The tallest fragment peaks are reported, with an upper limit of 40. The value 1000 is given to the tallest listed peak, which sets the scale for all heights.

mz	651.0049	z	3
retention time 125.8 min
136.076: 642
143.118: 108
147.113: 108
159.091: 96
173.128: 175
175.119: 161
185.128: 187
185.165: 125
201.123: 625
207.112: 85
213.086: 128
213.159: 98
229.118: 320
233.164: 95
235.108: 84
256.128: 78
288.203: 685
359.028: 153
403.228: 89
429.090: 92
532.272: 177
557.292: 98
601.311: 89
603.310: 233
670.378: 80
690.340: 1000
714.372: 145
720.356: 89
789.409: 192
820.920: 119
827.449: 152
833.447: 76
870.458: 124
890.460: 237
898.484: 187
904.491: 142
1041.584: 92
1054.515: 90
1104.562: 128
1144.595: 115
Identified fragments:
mz,ion
136.08,imm(Y)
175.12,y1
185.13,internal IA
201.12,a2
207.11,internal AY-CO
229.12,b2
235.11,internal AY
288.20,y2
403.23,y3
532.27,y4
603.31,y5
690.34,y6
714.37,b6
789.41,y7
827.45,b7
890.46,y8
898.48,b8
1144.60,b10-H2O
Sequences that fit:
  DIIDKEIAYTVSAEDIR [0.99]
Modifications: none
Elemental formula: C85H139N21O31
Monoisotopic mass: 1949.9946 Da
Mass error: -0.9 ppm
Explained intensity: 69%
Backbone bonds with an ion: 12 of 16
Measured neutral mass: 1949.993 Da
Order not fixed by the main ion series: D1-I2, I3-E6

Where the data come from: The sample was obtained from Arabidopsis thaliana. Experimental condition: material: seedlings; time: 8 days growth, 6 h biotin labelling; medium: liquid medium; extract: streptavidin-purified biotinylated proteins, on-bead trypsin digest. Digestion: trypsin. Which instrument? Q Exactive Plus.